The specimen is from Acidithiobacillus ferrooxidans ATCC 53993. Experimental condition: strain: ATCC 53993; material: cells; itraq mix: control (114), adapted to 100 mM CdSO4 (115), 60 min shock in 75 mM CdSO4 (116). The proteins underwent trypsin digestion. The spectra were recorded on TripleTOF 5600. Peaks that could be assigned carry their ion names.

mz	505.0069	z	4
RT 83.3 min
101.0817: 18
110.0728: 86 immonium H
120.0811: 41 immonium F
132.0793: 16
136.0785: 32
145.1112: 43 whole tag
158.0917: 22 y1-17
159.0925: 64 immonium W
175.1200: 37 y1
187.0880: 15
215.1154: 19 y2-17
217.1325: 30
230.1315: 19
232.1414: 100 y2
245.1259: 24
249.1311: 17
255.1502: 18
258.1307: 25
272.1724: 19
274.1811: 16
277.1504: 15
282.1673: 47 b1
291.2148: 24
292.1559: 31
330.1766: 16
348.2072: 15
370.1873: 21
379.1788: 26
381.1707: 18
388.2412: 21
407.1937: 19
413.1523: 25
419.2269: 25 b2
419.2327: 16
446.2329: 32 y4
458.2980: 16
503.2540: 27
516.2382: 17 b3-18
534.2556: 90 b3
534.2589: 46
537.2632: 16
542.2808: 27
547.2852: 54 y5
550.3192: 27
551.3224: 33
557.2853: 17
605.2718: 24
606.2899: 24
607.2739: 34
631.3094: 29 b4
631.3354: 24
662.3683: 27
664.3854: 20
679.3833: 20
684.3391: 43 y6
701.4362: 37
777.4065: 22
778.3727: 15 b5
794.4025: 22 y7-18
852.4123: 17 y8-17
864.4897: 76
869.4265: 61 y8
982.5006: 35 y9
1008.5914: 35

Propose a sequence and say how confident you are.
[+144.1021]-HHDPFAWLGQHTVDGR
Estimated confidence: 99%